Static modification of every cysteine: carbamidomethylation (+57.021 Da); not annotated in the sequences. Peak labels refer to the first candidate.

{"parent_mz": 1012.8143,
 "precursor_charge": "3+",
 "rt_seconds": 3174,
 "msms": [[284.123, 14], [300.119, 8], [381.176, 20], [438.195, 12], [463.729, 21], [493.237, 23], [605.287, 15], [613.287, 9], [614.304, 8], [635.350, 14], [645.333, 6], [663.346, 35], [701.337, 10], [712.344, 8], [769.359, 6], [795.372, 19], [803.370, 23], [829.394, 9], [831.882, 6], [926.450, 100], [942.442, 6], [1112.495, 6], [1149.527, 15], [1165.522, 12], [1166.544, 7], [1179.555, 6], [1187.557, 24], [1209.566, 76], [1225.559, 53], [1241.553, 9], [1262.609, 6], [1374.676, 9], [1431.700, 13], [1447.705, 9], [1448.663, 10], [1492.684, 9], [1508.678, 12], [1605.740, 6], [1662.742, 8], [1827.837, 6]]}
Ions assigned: 926.450 [y10] | 1209.566 [y13] | 663.346 [b8] | 1187.557 [y25(2+)] | 493.237 [internal-PGPP[Oxidation]GA] | 803.370 [y17(2+)] | 463.729 [y10(2+)] | 381.176 [internal-PGEP] | 605.287 [y13(2+)] | 635.350 [a8] | 284.123 [internal-GEP] | 1431.700 [b16] | 438.195 [internal-PGEPG] | 1508.678 [y16] | 701.337 [y7] | 829.394 [y9] | 1374.676 [b15] | 614.304 [y6] | 300.119 [internal-P[Oxidation]GE] | 1662.742 [y18] | 1605.740 [y17] | 831.882 [y18(2+)] | 645.333 [b8-H2O]
Top hit: GLPGPP[Oxidation]GAPGPQGFQGPP[Oxidation]GEPGEPGASGPMGPR (15%); else GLP[Oxidation]GPPGAPGPQGFQGPP[Oxidation]GEPGEPGASGPMGPR (15%)
These differ only in where the modification sits.

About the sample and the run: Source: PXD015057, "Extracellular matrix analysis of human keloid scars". The material is from Homo sapiens. Digested with trypsin. MS used: Q Exactive.